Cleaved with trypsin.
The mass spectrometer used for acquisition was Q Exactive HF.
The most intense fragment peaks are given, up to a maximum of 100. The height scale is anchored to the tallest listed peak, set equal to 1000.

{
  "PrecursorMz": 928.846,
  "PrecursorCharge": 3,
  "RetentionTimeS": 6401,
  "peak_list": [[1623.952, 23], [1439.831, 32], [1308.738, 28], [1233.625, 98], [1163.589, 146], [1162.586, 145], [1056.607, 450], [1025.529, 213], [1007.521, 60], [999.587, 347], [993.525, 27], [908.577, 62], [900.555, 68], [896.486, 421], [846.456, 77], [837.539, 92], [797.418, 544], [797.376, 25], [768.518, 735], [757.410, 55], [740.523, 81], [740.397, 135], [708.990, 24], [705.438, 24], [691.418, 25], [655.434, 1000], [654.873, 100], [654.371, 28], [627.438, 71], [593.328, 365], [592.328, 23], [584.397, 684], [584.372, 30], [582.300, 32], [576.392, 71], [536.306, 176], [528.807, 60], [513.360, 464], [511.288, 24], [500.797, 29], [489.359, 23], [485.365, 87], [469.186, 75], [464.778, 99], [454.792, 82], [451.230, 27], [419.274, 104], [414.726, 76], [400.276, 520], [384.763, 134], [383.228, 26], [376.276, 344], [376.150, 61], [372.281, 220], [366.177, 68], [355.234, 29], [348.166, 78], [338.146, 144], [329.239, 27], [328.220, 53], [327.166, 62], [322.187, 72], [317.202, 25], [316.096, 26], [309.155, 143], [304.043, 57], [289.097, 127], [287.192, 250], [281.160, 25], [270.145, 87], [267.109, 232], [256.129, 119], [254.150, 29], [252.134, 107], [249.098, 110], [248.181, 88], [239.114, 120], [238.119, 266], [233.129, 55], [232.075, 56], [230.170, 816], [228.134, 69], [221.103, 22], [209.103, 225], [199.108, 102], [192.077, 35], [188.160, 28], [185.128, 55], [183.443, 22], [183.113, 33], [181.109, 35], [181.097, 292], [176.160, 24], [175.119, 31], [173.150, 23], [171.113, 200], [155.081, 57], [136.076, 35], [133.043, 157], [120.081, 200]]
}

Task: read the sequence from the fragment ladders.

The precursor ion (m/z 928.846, charge 3+) has a neutral mass of 2783.516 Da.

With water plus a proton (19.018) as the starting point, the y ladder from the C-terminus reads:
y1 376.276: +357.258 = K(+229.16)
y2 536.306: +160.030 = C(+57.02)
y3 593.328: +57.022 = G
y4 740.397: +147.069 = F
y5 797.418: +57.021 = G
y6 896.486: +99.068 = V
y7 1025.529: +129.043 = E
y8 1162.586: +137.057 = H
y9 1233.625: +71.039 = A
From: last y ion; to: whole peptide (MH+); difference: 1550.90 = residues not identified by this step

In the b series, reading runs from the N-terminus and begins at a proton (1.007):
b1 287.192: +286.185 = G with the terminal +229.16
b2 400.276: +113.084 = L/I
b3 513.360: +113.084 = L/I
b4 584.397: +71.037 = A
b5 655.434: +71.037 = A
b6 768.518: +113.084 = L/I
b8 999.587: +231.069 = a gap that may be A + C(+57.02) (this step gives no order)
b9 1056.607: +57.020 = G

Given the precursor mass, the b ion at 1056.607 and the y ion at 1233.625 break bonds that are 495.30 apart: residues not identified by this step

Combined: (tmt)-GLLAAL[231.069]G[495.30]AHEVGFGC(cam)K(tmt). These steps give only the mass of each gap. L = Leu or Ile.

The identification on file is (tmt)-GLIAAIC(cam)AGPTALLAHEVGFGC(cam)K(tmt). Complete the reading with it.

231.069 Da is C(cam)A, whose residues add up to 231.068.
495.30 Da is PTALL, whose residues add up to 495.306.
Whole peptide: calculated 2783.523 Da, measured 2783.516.

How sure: 99%
Ions assigned: imm F = 120.081; imm C(cam) = 133.043; int. GP = 155.081; int. PT-CO = 171.113; int. PT-H2O = 181.097; int. AH-CO = 181.109; int. IA = 185.128; int. PT = 199.108; int. AH = 209.103; whole tag = 230.170; int. C(cam)A = 232.075; int. GPT-H2O = 238.119; int. HE-CO = 239.114; int. HE-H2O = 249.098; int. PTA-H2O = 252.134; int. GPT = 256.129; int. HE = 267.109; int. PTA = 270.145; b1 = 287.192; int. C(cam)AG = 289.097; int. LAH = 322.187; int. AGPT = 327.166; int. AHE = 338.146; int. HEV-H2O = 348.166; int. HEV = 366.177; a2 = 372.281; y1 = 376.276; int. PTAL = 383.228; b2 = 400.276; int. LAHE = 451.230; a3 = 485.365; b3 = 513.360; y2 = 536.306; b4 = 584.397; y3 = 593.328; a5 = 627.438; b5 = 655.434; y4 = 740.397; a6 = 740.523; y12-NH3++ = 757.410; b6 = 768.518; y5 = 797.418; y6 = 896.486; b8 = 999.587; y7-H2O = 1007.521; y7 = 1025.529; b9 = 1056.607; y8 = 1162.586; y8 isotope = 1163.589; y9 = 1233.625